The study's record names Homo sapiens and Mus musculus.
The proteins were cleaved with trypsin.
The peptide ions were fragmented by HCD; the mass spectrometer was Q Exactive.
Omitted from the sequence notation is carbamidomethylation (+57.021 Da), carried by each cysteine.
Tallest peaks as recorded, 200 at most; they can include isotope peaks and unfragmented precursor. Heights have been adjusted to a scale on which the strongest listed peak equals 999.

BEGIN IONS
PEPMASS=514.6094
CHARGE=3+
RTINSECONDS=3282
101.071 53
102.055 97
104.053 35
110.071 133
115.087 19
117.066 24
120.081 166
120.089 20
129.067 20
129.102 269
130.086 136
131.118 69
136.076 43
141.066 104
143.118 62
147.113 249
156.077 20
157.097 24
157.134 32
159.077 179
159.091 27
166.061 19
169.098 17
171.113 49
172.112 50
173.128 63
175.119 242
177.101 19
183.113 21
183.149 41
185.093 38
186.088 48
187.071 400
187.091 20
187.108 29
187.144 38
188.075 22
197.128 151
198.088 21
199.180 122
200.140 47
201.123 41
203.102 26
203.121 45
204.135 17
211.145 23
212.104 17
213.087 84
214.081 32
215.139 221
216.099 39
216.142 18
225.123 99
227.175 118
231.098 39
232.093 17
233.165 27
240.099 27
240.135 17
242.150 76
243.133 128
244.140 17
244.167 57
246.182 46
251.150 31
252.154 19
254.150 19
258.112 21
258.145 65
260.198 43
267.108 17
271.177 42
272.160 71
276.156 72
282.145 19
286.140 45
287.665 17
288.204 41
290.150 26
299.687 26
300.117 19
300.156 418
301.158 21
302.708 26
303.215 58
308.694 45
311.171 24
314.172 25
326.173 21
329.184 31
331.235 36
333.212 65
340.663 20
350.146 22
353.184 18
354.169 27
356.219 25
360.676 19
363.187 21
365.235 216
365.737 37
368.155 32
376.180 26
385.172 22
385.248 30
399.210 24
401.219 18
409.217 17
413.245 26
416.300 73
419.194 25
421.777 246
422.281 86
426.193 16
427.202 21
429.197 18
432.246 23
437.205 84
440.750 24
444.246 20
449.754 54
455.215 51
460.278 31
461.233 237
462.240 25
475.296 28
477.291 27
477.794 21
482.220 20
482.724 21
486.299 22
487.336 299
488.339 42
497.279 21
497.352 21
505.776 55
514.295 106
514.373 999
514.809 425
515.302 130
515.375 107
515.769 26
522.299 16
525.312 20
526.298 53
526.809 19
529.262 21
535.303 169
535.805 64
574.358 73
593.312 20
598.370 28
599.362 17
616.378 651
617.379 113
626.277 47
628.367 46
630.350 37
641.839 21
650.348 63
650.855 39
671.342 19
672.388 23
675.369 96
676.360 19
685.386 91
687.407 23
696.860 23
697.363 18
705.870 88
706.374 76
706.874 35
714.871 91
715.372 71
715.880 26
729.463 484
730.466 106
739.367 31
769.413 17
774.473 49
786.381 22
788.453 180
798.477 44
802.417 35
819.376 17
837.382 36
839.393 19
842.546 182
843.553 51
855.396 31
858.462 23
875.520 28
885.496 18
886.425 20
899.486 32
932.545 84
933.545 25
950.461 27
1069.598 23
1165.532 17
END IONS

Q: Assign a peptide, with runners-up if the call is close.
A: IETEHGTSILQSVK
How sure: very high
Alternative assignments: none found

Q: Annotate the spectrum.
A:
147.11 → y1 +K
246.18 → y2 +V
333.21 → y3 +S
574.36 → y5 +LQ
774.47 → y7 +SI
875.52 → y8 +T
932.55 → y9 +G
1069.60 → y10 +H
535.30 → y10++
650.35 → y12++ +TE
714.87 → y13++ +E
243.13 → b2 +IE
855.40 → b8
129.10 → y1-H2O
130.09 → y1-NH3
444.25 → y4-NH3
526.30 → y10-H2O++
641.84 → y12-NH3++
705.87 → y13-H2O++
225.12 → b2-H2O
326.17 → b3-H2O
455.22 → b4-H2O
837.38 → b8-H2O
419.19 → b8-H2O++
950.46 → b9-H2O
215.14 → a2
311.17 → internal LQS-H2O
329.18 → internal LQS
350.15 → internal TEH-H2O
368.16 → internal TEH
101.07 → imm(Q)
102.06 → imm(E)
110.07 → imm(H)
216.14 → a2 isotope
244.14 → b2 isotope
535.81 → y10++ isotope
650.86 → y12++ isotope
706.37 → y13-H2O++ isotope
706.87 → y13-H2O++ 2nd isotope
715.37 → y13++ isotope
715.88 → y13++ 2nd isotope
933.55 → y9 isotope
Probably mixed in: GELLEAIKR (2+), giving y1 175.12, b2 187.07, b3 300.16, y2 303.22, y3 416.30, y4 487.34, y5 616.38, y6 729.46, y7 842.55